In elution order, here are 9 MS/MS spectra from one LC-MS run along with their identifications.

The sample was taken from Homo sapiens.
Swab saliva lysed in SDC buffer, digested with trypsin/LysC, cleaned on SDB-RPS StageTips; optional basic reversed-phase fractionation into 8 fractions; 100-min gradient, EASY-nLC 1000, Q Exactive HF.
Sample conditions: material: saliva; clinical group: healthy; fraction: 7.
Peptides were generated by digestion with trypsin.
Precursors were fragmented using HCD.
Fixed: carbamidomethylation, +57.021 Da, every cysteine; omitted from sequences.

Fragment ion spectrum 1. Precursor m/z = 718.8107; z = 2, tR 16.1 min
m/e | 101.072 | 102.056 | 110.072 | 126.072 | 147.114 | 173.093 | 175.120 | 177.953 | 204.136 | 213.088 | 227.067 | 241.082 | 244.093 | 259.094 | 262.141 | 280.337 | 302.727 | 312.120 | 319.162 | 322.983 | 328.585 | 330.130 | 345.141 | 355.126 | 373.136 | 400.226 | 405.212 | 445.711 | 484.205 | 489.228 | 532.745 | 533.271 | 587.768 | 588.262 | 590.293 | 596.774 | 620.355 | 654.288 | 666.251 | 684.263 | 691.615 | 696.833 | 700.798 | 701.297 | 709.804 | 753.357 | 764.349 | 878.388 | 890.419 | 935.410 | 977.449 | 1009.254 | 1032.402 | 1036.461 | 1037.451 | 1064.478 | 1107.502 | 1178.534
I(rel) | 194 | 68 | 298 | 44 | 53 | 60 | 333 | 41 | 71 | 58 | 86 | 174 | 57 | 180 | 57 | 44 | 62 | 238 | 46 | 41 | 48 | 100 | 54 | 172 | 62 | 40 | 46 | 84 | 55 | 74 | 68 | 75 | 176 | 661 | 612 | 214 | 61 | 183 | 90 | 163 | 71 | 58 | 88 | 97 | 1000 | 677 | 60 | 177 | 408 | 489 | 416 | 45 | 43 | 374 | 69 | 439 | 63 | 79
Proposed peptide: Q(deam)DQSSHYGQTER [near certain]
Formula: C57H85N19O25
Mass error: +7.3 ppm
Matched intensity: 68%
Species: Homo sapiens
Observed mass: 1435.607 Da
Fragment assignments:
* 175.120 = y1
* 405.212 = y3
* 533.271 = y4
* 590.293 = y5
* 753.357 = y6
* 890.419 = y7
* 445.711 = y7++
* 977.449 = y8
* 489.228 = y8++
* 1064.478 = y9
* 532.745 = y9++
* 596.774 = y10++
* 654.288 = y11++
* 373.136 = b3
* 684.263 = b6
* 1032.402 = b9
* 587.768 = y10-H2O++
* 588.262 = y10-NH3++
* 227.067 = b2-H2O
* 355.126 = b3-H2O
* 666.251 = b6-H2O
* 102.056 = a1
* 345.141 = a3
* 709.804 = parent-H2O++
* 244.093 = int(DQ)
* 101.072 = Q immonium
* 110.072 = H immonium

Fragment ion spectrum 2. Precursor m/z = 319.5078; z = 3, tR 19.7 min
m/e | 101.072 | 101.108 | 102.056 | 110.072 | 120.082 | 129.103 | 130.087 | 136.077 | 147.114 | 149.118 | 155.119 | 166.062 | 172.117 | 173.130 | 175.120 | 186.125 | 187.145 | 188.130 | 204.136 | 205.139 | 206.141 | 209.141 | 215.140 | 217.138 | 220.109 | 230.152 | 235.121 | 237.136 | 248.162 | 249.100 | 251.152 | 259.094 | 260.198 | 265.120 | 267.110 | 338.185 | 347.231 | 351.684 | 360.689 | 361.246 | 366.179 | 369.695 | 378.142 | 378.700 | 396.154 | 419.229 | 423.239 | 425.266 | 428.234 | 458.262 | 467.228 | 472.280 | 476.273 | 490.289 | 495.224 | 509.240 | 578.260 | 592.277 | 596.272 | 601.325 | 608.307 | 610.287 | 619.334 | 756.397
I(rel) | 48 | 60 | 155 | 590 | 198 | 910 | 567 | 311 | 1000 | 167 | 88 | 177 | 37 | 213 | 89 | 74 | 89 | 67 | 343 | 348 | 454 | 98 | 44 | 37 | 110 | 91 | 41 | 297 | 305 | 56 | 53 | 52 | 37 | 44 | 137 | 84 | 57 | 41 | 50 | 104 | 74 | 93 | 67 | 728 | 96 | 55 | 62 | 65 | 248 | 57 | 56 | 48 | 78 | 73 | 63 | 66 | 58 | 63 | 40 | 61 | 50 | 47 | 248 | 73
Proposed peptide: TVHEELTK [near certain]
Formula: C41H69N11O15
Mass error: +4.3 ppm
Matched intensity: 67%
Species: Homo sapiens
Observed mass: 955.502 Da
Fragment assignments:
* 147.114 = y1
* 248.162 = y2
* 361.246 = y3
* 490.289 = y4
* 619.334 = y5
* 756.397 = y6
* 378.700 = y6++
* 428.234 = y7++
* 338.185 = b3
* 467.228 = b4
* 596.272 = b5
* 129.103 = y1-H2O
* 130.087 = y1-NH3
* 230.152 = y2-H2O
* 472.280 = y4-H2O
* 237.136 = y4-NH3++
* 601.325 = y5-H2O
* 369.695 = y6-H2O++
* 419.229 = y7-H2O++
* 578.260 = b5-H2O
* 173.130 = a2
* 187.145 = int(LT-CO)
* 215.140 = int(LT)
* 249.100 = int(HE-H2O)
* 259.094 = int(EE)
* 267.110 = int(HE)
* 366.179 = int(VHE)
* 378.142 = int(HEE-H2O)
* 396.154 = int(HEE)
* 495.224 = int(VHEE)
* 509.240 = int(HEEL)
* 101.108 = K immonium
* 102.056 = E immonium
* 110.072 = H immonium

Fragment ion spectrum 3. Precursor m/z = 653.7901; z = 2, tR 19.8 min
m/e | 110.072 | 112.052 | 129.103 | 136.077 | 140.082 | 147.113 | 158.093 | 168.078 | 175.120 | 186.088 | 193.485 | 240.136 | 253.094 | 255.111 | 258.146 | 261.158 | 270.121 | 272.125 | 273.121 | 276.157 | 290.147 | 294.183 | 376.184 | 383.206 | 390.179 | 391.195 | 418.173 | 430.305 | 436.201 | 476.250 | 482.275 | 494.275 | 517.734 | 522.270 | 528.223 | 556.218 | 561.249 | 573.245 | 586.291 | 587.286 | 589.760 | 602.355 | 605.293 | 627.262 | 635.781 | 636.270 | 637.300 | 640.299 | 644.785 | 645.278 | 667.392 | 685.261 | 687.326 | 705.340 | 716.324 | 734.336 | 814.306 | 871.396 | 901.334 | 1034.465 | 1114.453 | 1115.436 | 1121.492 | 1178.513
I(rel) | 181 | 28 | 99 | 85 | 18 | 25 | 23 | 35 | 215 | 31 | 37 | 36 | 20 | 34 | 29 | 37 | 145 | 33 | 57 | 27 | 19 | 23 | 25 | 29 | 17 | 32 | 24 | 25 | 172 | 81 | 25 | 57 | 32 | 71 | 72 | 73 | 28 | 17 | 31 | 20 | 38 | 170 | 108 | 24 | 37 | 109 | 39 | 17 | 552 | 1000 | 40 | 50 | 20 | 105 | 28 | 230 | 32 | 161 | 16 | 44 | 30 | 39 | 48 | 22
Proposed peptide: QGSYHEQ(deam)SVDR [near certain]
Formula: C53H79N17O22
Mass error: +5.4 ppm
Matched intensity: 70%
Species: Homo sapiens
Observed mass: 1305.566 Da
Fragment assignments:
* 175.120 = y1
* 290.147 = y2
* 476.250 = y4
* 605.293 = y5
* 734.336 = y6
* 871.396 = y7
* 436.201 = y7++
* 1034.465 = y8
* 517.734 = y8++
* 1121.492 = y9
* 561.249 = y9++
* 1178.513 = y10
* 589.760 = y10++
* 186.088 = b2
* 273.121 = b3
* 573.245 = b5
* 587.286 = y5-H2O
* 716.324 = y6-H2O
* 168.078 = b2-H2O
* 255.111 = b3-H2O
* 418.173 = b4-H2O
* 556.218 = b5-NH3
* 685.261 = b6-NH3
* 814.306 = b7-NH3
* 901.334 = b8-NH3
* 1114.453 = b10-H2O
* 1115.436 = b10-NH3
* 158.093 = a2
* 644.785 = parent-H2O++
* 645.278 = parent-NH3++
* 110.072 = H immonium
* 136.077 = Y immonium

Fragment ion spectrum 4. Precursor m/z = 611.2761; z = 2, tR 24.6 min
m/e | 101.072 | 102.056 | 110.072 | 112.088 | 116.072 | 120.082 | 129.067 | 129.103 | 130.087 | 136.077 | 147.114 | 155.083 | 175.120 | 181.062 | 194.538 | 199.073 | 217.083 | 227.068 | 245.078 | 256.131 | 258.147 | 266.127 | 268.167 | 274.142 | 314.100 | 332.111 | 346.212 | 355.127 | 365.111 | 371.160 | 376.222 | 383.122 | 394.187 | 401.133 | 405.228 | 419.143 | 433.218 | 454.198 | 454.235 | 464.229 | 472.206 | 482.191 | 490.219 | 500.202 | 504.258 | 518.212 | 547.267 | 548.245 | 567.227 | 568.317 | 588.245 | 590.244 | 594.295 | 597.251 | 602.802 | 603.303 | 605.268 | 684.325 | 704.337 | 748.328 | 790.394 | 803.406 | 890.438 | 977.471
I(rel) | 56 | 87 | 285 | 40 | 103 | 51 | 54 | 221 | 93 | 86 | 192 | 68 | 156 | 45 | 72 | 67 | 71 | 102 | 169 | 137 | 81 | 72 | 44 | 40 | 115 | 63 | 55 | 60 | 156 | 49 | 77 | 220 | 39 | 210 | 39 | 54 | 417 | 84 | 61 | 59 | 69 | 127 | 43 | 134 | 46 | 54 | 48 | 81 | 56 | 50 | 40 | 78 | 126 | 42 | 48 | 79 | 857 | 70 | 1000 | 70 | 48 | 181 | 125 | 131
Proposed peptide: Q(deam)DSSVVGDSGNR [near certain]
Formula: C46H76N16O23
Mass error: +8.8 ppm
Matched intensity: 56%
Species: Homo sapiens
Observed mass: 1220.538 Da
Fragment assignments:
* 175.120 = y1
* 433.218 = y4
* 548.245 = y5
* 605.268 = y6
* 704.337 = y7
* 803.406 = y8
* 890.438 = y9
* 977.471 = y10
* 245.078 = b2
* 332.111 = b3
* 419.143 = b4
* 518.212 = b5
* 588.245 = y6-NH3
* 227.068 = b2-H2O
* 314.100 = b3-H2O
* 401.133 = b4-H2O
* 500.202 = b5-H2O
* 102.056 = a1
* 217.083 = a2
* 490.219 = a5
* 256.131 = int(SSV-H2O)
* 274.142 = int(SSV)
* 112.088 = R-NH3 immonium

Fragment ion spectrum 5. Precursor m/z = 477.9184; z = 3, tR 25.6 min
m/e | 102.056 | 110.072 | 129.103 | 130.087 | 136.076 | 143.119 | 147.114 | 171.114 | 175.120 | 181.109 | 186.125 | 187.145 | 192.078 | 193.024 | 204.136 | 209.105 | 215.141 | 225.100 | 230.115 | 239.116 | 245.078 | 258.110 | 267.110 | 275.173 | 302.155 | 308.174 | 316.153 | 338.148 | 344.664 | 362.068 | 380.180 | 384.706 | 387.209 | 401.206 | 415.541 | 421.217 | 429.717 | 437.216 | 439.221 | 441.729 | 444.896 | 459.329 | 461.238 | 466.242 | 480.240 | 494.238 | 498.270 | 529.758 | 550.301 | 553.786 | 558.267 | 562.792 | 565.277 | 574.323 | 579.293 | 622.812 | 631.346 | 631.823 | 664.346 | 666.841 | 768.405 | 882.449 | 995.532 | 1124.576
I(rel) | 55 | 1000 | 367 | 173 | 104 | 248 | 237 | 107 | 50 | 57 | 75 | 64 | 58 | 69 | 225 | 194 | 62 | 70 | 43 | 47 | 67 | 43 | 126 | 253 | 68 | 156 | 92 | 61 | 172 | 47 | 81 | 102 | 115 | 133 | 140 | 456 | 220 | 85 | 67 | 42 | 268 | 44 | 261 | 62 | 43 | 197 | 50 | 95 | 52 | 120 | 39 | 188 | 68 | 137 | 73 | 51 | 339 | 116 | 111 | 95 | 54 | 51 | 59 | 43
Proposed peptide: VAHEINHGIGQ(deam)AGK [near certain]
Formula: C61H98N20O20
Mass error: +4.7 ppm
Matched intensity: 78%
Species: Homo sapiens
Observed mass: 1430.733 Da
Fragment assignments:
* 147.114 = y1
* 204.136 = y2
* 275.173 = y3
* 461.238 = y5
* 574.323 = y6
* 631.346 = y7
* 768.405 = y8
* 384.706 = y8++
* 882.449 = y9
* 441.729 = y9++
* 995.532 = y10
* 498.270 = y10++
* 1124.576 = y11
* 562.792 = y11++
* 421.217 = y12+++
* 666.841 = y13++
* 444.896 = y13+++
* 171.114 = b2
* 308.174 = b3
* 437.216 = b4
* 550.301 = b5
* 664.346 = b6
* 401.206 = b7++
* 429.717 = b8++
* 579.293 = b11++
* 129.103 = y1-H2O
* 130.087 = y1-NH3
* 186.125 = y2-H2O
* 553.786 = y11-H2O++
* 622.812 = y12-NH3++
* 143.119 = a2
* 181.109 = int(AH-CO)
* 209.105 = int(AH)
* 239.116 = int(HE-CO)
* 258.110 = int(GQ(deam)A)
* 267.110 = int(HE)
* 338.148 = int(AHE)
* 494.238 = int(HEIN)
* 102.056 = E immonium
* 110.072 = H immonium

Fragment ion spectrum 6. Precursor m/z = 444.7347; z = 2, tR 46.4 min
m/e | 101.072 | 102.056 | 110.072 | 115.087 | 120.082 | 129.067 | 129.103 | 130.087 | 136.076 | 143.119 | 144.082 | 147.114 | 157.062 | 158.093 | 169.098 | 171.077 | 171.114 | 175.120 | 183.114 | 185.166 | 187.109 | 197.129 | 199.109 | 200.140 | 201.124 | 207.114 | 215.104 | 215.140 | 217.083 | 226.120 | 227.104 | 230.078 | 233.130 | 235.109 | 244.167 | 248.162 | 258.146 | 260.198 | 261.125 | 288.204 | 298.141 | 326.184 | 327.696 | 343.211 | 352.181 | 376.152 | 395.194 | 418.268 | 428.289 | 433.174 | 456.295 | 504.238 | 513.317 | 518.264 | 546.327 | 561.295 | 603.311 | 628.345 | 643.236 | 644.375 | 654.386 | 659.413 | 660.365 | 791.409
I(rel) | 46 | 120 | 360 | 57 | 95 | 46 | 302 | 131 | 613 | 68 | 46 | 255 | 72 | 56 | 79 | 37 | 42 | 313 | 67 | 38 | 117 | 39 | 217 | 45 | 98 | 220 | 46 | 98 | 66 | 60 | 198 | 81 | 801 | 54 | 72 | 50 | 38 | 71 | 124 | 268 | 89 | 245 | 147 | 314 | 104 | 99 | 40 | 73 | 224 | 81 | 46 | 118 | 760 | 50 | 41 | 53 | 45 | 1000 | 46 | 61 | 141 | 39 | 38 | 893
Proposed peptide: PYDGIPAR [near certain]
Formula: C40H61N11O12
Mass error: +5.3 ppm
Matched intensity: 53%
Species: Homo sapiens
Observed mass: 887.455 Da
Fragment assignments:
* 175.120 = y1
* 343.211 = y3
* 456.295 = y4
* 513.317 = y5
* 628.345 = y6
* 791.409 = y7
* 261.125 = b2
* 376.152 = b3
* 433.174 = b4
* 158.093 = y1-NH3
* 326.184 = y3-NH3
* 233.130 = a2
* 143.119 = int(GI-CO)
* 169.098 = int(PA)
* 171.114 = int(GI)
* 136.076 = Y immonium

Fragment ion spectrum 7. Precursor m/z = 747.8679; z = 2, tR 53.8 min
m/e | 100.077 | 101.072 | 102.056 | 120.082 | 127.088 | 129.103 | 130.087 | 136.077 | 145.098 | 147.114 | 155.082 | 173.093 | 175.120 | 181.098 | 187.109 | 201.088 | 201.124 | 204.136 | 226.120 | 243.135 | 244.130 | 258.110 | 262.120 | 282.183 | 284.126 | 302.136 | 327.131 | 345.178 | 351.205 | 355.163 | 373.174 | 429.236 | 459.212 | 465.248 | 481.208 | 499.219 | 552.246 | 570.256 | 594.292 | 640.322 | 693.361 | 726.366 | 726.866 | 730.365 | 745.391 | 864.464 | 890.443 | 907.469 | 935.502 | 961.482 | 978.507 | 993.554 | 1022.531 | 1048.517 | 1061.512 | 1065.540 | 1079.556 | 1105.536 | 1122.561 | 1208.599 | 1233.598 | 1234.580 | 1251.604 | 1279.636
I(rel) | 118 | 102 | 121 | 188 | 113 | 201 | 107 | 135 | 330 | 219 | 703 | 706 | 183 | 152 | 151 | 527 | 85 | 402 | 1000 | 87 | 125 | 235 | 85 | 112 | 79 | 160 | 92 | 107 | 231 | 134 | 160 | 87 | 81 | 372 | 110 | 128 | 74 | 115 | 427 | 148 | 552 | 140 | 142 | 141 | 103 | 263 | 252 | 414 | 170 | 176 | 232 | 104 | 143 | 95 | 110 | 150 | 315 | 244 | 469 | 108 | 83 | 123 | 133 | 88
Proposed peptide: ATAEGSAGR(cit)VENFGK [near certain]
Formula: C62H99N19O24
Mass error: +6.8 ppm
Matched intensity: 74%
Species: Homo sapiens
Observed mass: 1493.721 Da
Fragment assignments:
* 147.114 = y1
* 204.136 = y2
* 351.205 = y3
* 465.248 = y4
* 594.292 = y5
* 693.361 = y6
* 907.469 = y8
* 978.507 = y9
* 1065.540 = y10
* 1122.561 = y11
* 1251.604 = y12
* 173.093 = b2
* 244.130 = b3
* 373.174 = b4
* 129.103 = y1-H2O
* 130.087 = y1-NH3
* 187.109 = y2-NH3
* 890.443 = y8-NH3
* 961.482 = y9-NH3
* 1048.517 = y10-NH3
* 1105.536 = y11-NH3
* 1233.598 = y12-H2O
* 1234.580 = y12-NH3
* 155.082 = b2-H2O
* 226.120 = b3-H2O
* 355.163 = b4-H2O
* 499.219 = b6-H2O
* 570.256 = b7-H2O
* 145.098 = a2
* 345.178 = a4
* 201.088 = int(AE)
* 258.110 = int(AEG)
* 262.120 = int(NF)
* 284.126 = int(TAE-H2O)
* 302.136 = int(TAE)
* 102.056 = E immonium
* 120.082 = F immonium

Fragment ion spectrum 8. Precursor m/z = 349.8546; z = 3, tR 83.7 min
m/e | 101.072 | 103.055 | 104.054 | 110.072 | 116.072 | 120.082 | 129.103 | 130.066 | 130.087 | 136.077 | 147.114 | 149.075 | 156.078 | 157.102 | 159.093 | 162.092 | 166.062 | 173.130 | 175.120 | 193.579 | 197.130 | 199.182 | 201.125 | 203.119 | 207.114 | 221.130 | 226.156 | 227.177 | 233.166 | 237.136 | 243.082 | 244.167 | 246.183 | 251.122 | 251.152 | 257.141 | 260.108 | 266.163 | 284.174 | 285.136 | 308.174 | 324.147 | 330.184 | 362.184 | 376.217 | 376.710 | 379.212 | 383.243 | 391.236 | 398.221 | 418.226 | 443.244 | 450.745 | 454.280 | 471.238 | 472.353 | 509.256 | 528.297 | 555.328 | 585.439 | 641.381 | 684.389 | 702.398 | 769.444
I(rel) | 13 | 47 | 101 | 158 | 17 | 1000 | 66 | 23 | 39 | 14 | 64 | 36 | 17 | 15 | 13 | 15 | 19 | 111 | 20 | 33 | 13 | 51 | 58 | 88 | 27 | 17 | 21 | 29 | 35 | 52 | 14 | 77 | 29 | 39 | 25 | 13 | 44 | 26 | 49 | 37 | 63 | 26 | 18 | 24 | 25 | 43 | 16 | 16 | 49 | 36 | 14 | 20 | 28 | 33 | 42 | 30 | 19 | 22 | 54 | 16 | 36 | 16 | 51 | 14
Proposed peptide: FMQLHFPK [near certain]
Formula: C51H74N12O10S
Mass error: +4.6 ppm
Matched intensity: 59%
Species: Homo sapiens
Observed mass: 1046.542 Da
Fragment assignments:
* 147.114 = y1
* 244.167 = y2
* 391.236 = y3
* 528.297 = y4
* 641.381 = y5
* 769.444 = y6
* 450.745 = y7++
* 129.103 = y1-H2O
* 130.087 = y1-NH3
* 226.156 = y2-H2O
* 376.710 = y6-NH3++
* 251.122 = a2
* 251.152 = int(LH)
* 257.141 = int(HF-CO)
* 260.108 = int(MQ)
* 285.136 = int(HF)
* 379.212 = int(QLH)
* 398.221 = int(LHF)
* 101.072 = Q immonium
* 104.054 = M immonium
* 110.072 = H immonium
* 120.082 = F immonium
Apparently also in the isolation window: FSLFTAVHK/3 at m/z 350.53, with y2 284.174, y3 383.243, y4 454.280, y5 555.328, y6 702.398

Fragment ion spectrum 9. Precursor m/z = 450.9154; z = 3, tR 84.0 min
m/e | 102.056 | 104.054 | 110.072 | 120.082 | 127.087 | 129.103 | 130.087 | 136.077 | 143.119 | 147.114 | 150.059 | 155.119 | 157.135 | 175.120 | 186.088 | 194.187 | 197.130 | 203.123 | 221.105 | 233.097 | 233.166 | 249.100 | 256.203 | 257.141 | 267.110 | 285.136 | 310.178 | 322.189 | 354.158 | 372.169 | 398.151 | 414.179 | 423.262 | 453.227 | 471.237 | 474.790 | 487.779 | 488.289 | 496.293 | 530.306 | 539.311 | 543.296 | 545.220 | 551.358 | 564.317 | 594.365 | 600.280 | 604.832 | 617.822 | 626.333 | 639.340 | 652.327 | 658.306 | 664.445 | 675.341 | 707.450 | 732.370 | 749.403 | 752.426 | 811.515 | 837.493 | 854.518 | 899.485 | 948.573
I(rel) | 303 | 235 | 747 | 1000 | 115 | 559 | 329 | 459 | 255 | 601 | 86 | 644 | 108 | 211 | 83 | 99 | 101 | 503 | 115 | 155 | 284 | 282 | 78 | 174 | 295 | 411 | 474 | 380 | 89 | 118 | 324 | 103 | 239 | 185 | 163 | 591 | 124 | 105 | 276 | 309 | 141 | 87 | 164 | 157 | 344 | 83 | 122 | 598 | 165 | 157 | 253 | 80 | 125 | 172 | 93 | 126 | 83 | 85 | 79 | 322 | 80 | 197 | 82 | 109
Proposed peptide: (carb)-VMEHFIKLYK [near certain]
Formula: C64H99N15O15S
Mass error: +5.8 ppm
Matched intensity: 58%
Species: Homo sapiens
Observed mass: 1349.724 Da
Fragment assignments:
* 147.114 = y1
* 310.178 = y2
* 423.262 = y3
* 551.358 = y4
* 664.445 = y5
* 811.515 = y6
* 948.573 = y7
* 474.790 = y7++
* 539.311 = y8++
* 604.832 = y9++
* 129.103 = y1-H2O
* 130.087 = y1-NH3
* 530.306 = y8-H2O++
* 249.100 = int(EH-H2O)
* 257.141 = int(HF-CO)
* 267.110 = int(EH)
* 285.136 = int(HF)
* 398.151 = int(MEH)
* 414.179 = int(EHF)
* 545.220 = int(MEHF)
* 102.056 = E immonium
* 104.054 = M immonium
* 110.072 = H immonium
* 120.082 = F immonium
* 136.077 = Y immonium